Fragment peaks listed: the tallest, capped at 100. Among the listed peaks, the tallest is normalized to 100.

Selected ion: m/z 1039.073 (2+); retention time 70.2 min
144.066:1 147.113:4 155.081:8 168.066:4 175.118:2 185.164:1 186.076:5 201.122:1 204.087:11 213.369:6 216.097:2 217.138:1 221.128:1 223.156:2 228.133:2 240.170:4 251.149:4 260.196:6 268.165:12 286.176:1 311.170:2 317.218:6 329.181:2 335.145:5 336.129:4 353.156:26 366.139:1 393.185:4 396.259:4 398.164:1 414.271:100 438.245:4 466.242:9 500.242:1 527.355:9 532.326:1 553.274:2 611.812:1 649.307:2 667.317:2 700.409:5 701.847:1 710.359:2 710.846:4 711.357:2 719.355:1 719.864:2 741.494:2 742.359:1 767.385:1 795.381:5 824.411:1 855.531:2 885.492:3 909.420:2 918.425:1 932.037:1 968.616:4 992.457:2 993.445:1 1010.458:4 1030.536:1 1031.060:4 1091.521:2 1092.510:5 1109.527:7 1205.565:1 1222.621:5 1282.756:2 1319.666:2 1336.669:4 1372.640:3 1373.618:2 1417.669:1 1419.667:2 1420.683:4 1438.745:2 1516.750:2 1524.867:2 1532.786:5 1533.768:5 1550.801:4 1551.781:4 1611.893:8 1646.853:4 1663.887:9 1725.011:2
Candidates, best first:
* TNHLSNQNTVLNTLIPGLK - 99%
Backbone bonds with an ion: 17 of 18 | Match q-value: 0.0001 | Protein: NTR domain-containing protein (DPMN_172131, A0A9D4E2J1) | Protein's organism: Dreissena polymorpha | Order not shown by the fragments: T1-N2
Assigned peaks:
y1 147.113
internal PG 155.081
internal LS 201.122
b2 216.097
internal HL-CO 223.156
internal LN 228.133
internal HL 251.149
y2 260.196
internal IPG 268.165
internal LNT-H2O 311.170
y3 317.218
internal LNT 329.181
b3-H2O 335.145
b3-NH3 336.129
b3 353.156
y4-H2O 396.259
y4 414.271
a4 438.245
b4 466.242
y5 527.355
b5 553.274
b11^2+ 611.812
b6-H2O 649.307
b6 667.317
b13-H2O^2+ 710.359
b13-NH3^2+ 710.846
b13^2+ 719.355
y7 741.494
b14-NH3^2+ 767.385
b7 795.381
y8 855.531
b8 909.420
y9 968.616
b9-H2O 992.457
b9-NH3 993.445
b9 1010.458
b10-H2O 1091.521
b10-NH3 1092.510
b10 1109.527
b11 1222.621
y12 1282.756
b12 1336.669
b13-NH3 1420.683
y14 1524.867
b14-H2O 1532.786
b14-NH3 1533.768
b14 1550.801
y15 1611.893
b15-NH3 1646.853
b15 1663.887
y16 1725.011

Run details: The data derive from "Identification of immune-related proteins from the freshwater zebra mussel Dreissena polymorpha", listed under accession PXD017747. The sample analysed here came from Dreissena polymorpha. Digestion enzyme: trypsin. Spectra were acquired on Q Exactive HF.